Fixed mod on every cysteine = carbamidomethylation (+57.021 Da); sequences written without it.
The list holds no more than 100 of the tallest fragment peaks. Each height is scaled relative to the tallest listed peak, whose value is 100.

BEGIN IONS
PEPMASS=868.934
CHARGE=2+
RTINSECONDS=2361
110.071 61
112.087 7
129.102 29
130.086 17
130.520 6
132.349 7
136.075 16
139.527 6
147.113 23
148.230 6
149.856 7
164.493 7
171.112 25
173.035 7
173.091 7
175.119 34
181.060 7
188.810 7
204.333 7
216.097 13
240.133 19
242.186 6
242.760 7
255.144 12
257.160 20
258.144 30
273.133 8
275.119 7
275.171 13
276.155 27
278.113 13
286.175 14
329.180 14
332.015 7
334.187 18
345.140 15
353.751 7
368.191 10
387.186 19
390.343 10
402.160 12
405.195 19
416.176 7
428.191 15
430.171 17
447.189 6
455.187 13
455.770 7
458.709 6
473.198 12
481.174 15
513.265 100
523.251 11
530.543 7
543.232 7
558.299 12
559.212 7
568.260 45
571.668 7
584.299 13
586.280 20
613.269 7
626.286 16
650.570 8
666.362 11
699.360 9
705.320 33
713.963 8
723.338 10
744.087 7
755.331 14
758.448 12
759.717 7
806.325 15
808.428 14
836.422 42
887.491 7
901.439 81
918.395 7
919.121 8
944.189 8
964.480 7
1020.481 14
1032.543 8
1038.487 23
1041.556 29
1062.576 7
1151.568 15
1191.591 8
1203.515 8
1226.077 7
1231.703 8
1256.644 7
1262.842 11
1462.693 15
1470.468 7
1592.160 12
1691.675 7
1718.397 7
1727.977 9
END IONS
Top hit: LGSQEALHPVHYEEK - 0.99
Elemental formula: C77H117N21O25 | Explained intensity: 49% | Bonds covered: 10 of 14 | Protein match: Amine oxidase [flavin-containing] A (MAOA, P21397) | Location: 381-395
Marked peaks:
y1	147.11
y2	276.16
y3	405.20
y4	568.26
y5	705.32
y7	901.44
y8	1038.49
y9	1151.57
b2	171.11
b3	258.14
b6	586.28
b7	699.36
b8	836.42
b10	1032.54
y1-H2O	129.10
y1-NH3	130.09
y3-H2O	387.19
y8-H2O	1020.48
y12-NH3	1462.69
b3-H2O	240.13
b4-H2O	368.19
a8	808.43
int. HPV	334.19
int. SQE	345.14
int. GSQE	402.16
int. SQEA	416.18
int. HYE	430.17
int. HYEE	559.21
int. PVHYE	626.29
int. PVHYEE	755.33
Imm-H	110.07
Imm-Y	136.08

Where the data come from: Derived from Homo sapiens. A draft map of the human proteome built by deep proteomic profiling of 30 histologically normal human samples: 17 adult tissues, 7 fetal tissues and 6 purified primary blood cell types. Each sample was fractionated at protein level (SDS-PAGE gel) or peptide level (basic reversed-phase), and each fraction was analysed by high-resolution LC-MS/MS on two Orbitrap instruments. Fragmentation = HCD.